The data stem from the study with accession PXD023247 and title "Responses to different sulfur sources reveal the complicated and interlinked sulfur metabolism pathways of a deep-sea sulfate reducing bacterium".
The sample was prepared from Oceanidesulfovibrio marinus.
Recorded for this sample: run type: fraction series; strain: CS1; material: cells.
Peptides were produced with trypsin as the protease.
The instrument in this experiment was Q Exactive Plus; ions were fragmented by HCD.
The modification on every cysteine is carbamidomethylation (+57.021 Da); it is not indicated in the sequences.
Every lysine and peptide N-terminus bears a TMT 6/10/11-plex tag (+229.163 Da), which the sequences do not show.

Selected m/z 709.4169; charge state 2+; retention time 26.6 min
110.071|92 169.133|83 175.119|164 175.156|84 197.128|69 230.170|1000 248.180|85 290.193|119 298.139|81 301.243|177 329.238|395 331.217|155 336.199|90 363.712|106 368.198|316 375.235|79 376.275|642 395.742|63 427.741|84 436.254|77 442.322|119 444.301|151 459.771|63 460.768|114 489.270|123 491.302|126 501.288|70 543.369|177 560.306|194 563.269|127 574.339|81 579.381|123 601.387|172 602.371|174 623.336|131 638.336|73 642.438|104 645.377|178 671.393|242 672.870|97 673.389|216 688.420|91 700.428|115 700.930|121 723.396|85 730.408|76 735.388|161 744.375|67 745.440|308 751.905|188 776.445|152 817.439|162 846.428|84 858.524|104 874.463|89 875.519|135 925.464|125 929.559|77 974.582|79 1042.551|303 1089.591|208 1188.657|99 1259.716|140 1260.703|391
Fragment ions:
y1: 376.275
y4: 601.387
y5: 688.420
y6: 745.440
y7: 858.524
y8: 929.559
y9: 1089.591
b1: 329.238
b2: 489.270
b3: 560.306
b4: 673.389
b5: 730.408
b6: 817.439
b7: 874.463
b9: 1042.551
y5-NH3: 671.393
y5-NH3^2: 336.199
a1: 301.243
whole tag: 230.170
Sequence: VCALGSGPAK, probability 0.99
Monoisotopic mass: 1416.8165 Da
Precursor mass error: +2.0 ppm
Matched intensity: 46%
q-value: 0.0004
Species: Oceanidesulfovibrio marinus
Precursor neutral mass: 1416.819 Da
Cleavage: one end was not made by the enzyme